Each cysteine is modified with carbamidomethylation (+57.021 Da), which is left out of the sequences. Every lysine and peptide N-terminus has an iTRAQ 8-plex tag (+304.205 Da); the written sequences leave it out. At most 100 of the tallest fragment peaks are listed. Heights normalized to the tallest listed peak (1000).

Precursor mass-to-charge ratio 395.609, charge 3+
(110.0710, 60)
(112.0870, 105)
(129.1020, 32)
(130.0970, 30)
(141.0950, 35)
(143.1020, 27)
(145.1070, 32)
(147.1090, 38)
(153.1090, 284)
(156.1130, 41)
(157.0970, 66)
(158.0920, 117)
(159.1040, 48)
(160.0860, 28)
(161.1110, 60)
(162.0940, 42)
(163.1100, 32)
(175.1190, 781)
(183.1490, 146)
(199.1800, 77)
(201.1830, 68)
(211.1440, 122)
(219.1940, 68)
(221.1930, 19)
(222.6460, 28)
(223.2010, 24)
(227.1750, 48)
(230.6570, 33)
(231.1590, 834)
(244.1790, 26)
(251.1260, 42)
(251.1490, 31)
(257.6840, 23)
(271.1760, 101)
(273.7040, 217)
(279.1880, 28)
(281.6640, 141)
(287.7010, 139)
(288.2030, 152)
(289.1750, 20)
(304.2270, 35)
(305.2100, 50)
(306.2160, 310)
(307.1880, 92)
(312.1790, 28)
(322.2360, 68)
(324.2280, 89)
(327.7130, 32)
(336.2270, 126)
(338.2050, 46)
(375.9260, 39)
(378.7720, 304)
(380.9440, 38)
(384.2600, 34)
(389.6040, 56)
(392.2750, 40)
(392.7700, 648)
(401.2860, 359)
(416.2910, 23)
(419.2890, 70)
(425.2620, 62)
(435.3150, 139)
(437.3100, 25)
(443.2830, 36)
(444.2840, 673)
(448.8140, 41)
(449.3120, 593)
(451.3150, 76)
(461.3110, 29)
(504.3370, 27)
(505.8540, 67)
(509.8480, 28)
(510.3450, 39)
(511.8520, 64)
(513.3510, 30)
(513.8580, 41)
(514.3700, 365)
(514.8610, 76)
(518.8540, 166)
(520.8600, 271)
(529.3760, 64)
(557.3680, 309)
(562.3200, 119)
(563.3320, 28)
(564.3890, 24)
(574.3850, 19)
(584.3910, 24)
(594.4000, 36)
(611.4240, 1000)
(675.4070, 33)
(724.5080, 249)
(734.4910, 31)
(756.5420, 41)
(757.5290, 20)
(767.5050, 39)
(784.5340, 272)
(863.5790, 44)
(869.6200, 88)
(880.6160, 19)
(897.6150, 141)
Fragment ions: 175.1190 = y1; 288.2030 = y2; 401.2860 = y3; 514.3700 = y4; 611.4240 = y5; 306.2160 = y5^2; 724.5080 = y6; 461.3110 = b1; 231.1590 = b1^2; 287.7010 = b2^2; 336.2270 = b3^2; 784.5340 = b4; 392.7700 = b4^2; 897.6150 = b5; 449.3120 = b5^2; 505.8540 = b6^2; 158.0920 = y1-NH3; 271.1760 = y2-NH3; 384.2600 = y3-NH3; 594.4000 = y5-NH3; 557.3680 = b2-NH3; 279.1880 = b2-NH3^2; 327.7130 = b3-NH3^2; 767.5050 = b4-NH3; 756.5420 = a4; 869.6200 = a5; 389.6040 = p-H2O^3; 183.1490 = int. LP-CO; 199.1800 = int. LI-CO; 211.1440 = int. LP; 227.1750 = int. LI; 324.2280 = int. LPL; 437.3100 = int. LPLI; 112.0870 = Imm-R-NH3; 305.2100 = tag ion
Hits:
- RLPLIIR 99%
Share of listed intensity explained: 62%; Bonds covered: 6 of 6; Source protein: SET domain-containing protein (PHATRDRAFT_43311, B7FRU2); Residues: 268-274; Species: Phaeodactylum tricornutum; Measured neutral mass: 1183.805 Da; Order not shown by the fragments: none

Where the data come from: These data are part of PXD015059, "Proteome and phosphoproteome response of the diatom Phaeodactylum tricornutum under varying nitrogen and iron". The sample originates from Phaeodactylum tricornutum. Trypsin digestion, iTRAQ 8-plex labelling, fractionation, IMAC phosphopeptide enrichment for phospho runs, LC-MS/MS on LTQ Orbitrap Velos or Velos Pro. The sample: material: cells. Digestion protease: trypsin. Recorded on LTQ Orbitrap Velos.